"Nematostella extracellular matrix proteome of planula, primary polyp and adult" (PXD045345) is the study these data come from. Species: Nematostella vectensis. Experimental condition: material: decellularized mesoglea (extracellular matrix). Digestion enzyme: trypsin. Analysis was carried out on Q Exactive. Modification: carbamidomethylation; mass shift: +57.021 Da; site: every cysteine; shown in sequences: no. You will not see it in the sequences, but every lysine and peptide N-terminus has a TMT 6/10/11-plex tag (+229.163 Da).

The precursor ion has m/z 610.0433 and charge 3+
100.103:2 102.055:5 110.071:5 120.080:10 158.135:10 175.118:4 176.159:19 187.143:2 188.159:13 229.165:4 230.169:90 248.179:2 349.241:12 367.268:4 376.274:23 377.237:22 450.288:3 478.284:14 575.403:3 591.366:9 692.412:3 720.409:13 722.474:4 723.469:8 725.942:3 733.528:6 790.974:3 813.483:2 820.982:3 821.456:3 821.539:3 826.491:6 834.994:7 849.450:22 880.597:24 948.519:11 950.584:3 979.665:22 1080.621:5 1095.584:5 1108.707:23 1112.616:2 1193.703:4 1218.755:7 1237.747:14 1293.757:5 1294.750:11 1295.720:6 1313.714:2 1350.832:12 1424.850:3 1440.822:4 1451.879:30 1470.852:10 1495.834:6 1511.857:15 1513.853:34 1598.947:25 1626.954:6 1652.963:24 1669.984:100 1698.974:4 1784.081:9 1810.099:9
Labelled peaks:
ion	m/z
immonium E	102.06
immonium F	120.08
whole tag	230.17
a1	349.24
y2(2+)	367.27
y1	376.27
b1	377.24
a2	450.29
b2	478.28
b3	591.37
a4	692.41
b4	720.41
y2	733.53
a5	821.46
b5	849.45
y3	880.60
b6	948.52
y4	979.67
b7	1095.58
y5	1108.71
y6	1237.75
y7	1350.83
y8	1451.88
Possible sequences:
1. FTLEEVFKK (0.99)
Modified residues: only the fixed ones
Formula: C79[13C]12H145N14[15N]3O21
Mass error: -1.9 ppm
Share of listed intensity explained: 49%
Bond coverage: 8 of 8
Observed mass: 1827.108 Da
Order not shown by the fragments: none